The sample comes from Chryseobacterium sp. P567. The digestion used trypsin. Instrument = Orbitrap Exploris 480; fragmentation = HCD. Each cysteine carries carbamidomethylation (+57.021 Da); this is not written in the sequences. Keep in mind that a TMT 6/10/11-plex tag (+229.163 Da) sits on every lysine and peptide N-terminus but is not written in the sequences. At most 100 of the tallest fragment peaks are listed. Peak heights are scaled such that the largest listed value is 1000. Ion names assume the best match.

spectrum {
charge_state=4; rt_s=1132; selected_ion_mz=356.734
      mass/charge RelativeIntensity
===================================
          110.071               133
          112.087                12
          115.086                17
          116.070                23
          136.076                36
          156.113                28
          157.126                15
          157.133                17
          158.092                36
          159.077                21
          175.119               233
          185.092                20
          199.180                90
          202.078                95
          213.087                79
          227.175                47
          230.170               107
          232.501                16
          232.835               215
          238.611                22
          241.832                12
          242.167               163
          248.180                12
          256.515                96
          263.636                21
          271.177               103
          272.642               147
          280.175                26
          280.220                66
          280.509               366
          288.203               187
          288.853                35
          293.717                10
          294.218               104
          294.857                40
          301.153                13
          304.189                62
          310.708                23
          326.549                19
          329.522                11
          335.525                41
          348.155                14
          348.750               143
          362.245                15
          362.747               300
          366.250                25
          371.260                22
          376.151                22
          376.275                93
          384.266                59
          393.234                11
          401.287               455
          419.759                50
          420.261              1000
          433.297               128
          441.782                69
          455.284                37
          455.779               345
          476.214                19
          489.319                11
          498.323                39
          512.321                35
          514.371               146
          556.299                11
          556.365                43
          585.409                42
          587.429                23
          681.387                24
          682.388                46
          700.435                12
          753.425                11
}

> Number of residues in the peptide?
Its length is 8 residues.

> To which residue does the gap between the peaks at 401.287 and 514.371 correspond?
Taking the difference yields 113.084, in agreement with leucine or isoleucine (L/I), residue mass 113.084.

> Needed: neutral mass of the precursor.
With 1.00728 as the proton mass, (m/z − 1.00728) × 4 = 1422.907 Da.

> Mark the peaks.
175.119 -> y1 +R, 288.203 -> y2 +I, 401.287 -> y3 +L, 514.371 -> y4 +I, 585.409 -> y5 +A, 700.435 -> y6 +D, 587.429 -> b1 +K, 294.218 -> b1++, 362.747 -> b2++ +H, 242.167 -> b2+++, 420.261 -> b3++ +D, 280.509 -> b3+++, 455.779 -> b4++ +A, 304.189 -> b4+++, 512.321 -> b5++ +I, 158.092 -> y1-NH3, 271.177 -> y2-NH3, 199.180 -> int IL-CO, 227.175 -> int IL, 110.071 -> immonium H, 112.087 -> immonium R-NH3, 230.170 -> tag ion

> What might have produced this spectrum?
KHDAILIR - 99%

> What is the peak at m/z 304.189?
The peak at m/z 304.189 belongs to b4+++, i.e. the first 4 residues (KHDA), charge 3+.

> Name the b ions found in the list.
b1, b2, b3, b4 and b5.

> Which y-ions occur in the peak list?
y1, y2, y3, y4, y5 and y6.